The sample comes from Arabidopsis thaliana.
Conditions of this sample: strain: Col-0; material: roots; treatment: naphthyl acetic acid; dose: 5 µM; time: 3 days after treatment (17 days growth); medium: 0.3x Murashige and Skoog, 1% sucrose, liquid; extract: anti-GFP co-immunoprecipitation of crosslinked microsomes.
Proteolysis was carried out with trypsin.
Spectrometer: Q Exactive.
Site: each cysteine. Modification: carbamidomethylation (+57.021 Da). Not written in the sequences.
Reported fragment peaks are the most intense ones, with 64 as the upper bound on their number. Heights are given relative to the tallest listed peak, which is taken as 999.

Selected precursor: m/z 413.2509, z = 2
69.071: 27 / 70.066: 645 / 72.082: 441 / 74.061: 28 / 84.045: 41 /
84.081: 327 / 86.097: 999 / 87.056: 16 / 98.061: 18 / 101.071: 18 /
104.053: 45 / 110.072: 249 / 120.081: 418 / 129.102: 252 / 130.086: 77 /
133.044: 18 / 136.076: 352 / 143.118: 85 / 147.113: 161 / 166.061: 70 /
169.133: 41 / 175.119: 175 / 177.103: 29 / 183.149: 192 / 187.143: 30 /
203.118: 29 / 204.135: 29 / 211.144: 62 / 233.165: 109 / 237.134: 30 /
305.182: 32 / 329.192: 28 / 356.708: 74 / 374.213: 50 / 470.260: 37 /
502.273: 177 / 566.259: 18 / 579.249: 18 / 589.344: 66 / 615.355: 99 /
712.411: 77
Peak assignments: y1+ (175.12), y3+ (374.21), y4+ (502.27), y5+ (615.36), y6+ (712.41), y6++ (356.71), b2+ (211.14), a2+ (183.15), imm P (70.07), imm Q-NH3 (84.05), imm L/I (86.10), imm Q (101.07)
Likeliest peptide: IPIQAQR 0.99
Elemental formula: C36H64N12O10 | Calculated mass: 824.4868 Da | Matched intensity: 46% | Cleavages seen: 5 of 6